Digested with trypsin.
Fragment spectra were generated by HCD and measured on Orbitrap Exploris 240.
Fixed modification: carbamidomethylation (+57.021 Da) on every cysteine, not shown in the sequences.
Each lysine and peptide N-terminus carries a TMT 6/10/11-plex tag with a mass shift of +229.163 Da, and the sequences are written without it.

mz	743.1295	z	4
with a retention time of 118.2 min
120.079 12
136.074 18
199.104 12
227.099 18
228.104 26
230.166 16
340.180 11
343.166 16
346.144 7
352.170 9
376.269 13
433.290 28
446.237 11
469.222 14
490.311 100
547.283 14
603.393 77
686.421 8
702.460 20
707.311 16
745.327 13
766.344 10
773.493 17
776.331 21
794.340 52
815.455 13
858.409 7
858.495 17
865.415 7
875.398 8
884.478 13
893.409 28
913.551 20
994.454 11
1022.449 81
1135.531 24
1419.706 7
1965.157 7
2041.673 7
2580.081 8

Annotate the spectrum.
  490.311 y3
  1022.449 b7
  603.393 y4
  794.340 b5
  893.409 b6
  433.290 y2
  1135.531 b8
  776.331 b5-18
  702.460 y5
  913.551 y8-64
  227.099 internal-PE
  773.493 y6
  707.311 b4
  230.166 tag ion
  469.222 internal-EIPE
  547.283 b3
  745.327 internal-PELEFE
  376.269 y1
  199.104 internal-PE-28
  120.079 imm. F
  340.180 internal-EIP
  994.454 a7
  446.237 b2
  766.344 a5
  875.398 b6-18
  865.415 a6

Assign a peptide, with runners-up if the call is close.
SETCSVEIPELEFELGM(+15.99)AVLGGK
Match probability: 99%

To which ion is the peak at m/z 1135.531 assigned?
The peak at m/z 1135.531 comes from b8, that is, the first 8 residues (SETCSVEI), charge 1+.

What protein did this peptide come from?
Zinc finger protein ZPR1 (Zpr1, Q62384), residues 328 to 350.